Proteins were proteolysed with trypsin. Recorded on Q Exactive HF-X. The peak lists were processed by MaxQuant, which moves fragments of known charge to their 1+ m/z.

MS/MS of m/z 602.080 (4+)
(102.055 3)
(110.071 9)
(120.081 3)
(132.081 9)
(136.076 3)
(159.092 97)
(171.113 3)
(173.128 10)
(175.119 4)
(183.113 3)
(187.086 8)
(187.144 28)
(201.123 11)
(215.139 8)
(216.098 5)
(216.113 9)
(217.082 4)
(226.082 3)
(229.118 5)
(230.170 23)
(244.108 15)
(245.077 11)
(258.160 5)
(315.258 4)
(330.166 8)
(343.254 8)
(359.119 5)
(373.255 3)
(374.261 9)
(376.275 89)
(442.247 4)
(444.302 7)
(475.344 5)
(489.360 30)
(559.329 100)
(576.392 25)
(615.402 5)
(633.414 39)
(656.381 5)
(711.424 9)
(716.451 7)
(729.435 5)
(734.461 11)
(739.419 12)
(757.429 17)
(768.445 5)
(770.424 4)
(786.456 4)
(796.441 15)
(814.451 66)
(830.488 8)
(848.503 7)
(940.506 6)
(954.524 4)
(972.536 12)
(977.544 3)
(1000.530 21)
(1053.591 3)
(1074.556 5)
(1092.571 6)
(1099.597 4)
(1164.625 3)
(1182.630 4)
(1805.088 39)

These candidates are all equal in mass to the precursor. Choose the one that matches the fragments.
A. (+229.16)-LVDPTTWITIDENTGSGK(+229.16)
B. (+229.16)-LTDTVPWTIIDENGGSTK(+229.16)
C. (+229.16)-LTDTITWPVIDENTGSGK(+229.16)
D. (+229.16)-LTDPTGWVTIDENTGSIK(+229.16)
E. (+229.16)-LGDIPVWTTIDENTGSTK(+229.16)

Answer: D, (+229.16)-LTDPTGWVTIDENTGSIK(+229.16).

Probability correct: 99%
Explained peaks: 102.06 (immonium E) | 159.09 (immonium W) | 173.13 (VT-CO internal) | 183.11 (VT-H2O internal) | 187.14 (TI-CO internal) | 201.12 (VT internal) | 215.14 (TI internal) | 216.10 (NT internal) | 216.11 (GW-CO internal) | 217.08 (TD internal) | 229.12 (ID internal) | 230.17 (intact tag) | 244.11 (GW internal) | 245.08 (DE internal) | 315.26 (a1) | 330.17 (TID internal) | 343.25 (b1) | 359.12 (DEN internal) | 376.28 (y1) | 444.30 (b2) | 489.36 (y2) | 559.33 (b3) | 576.39 (y3) | 615.40 (y4-H2O) | 633.41 (y4) | 656.38 (b4) | 716.45 (y5-H2O) | 729.44 (a5) | 734.46 (y5) | 739.42 (b5-H2O) | 757.43 (b5) | 786.46 (a6) | 814.45 (b6) | 830.49 (y6-H2O) | 848.50 (y6) | 972.54 (a7) | 977.54 (y7) | 1000.53 (b7) | 1074.56 (y8-H2O) | 1092.57 (y8) | 1099.60 (b8) | 1182.63 (b9-H2O)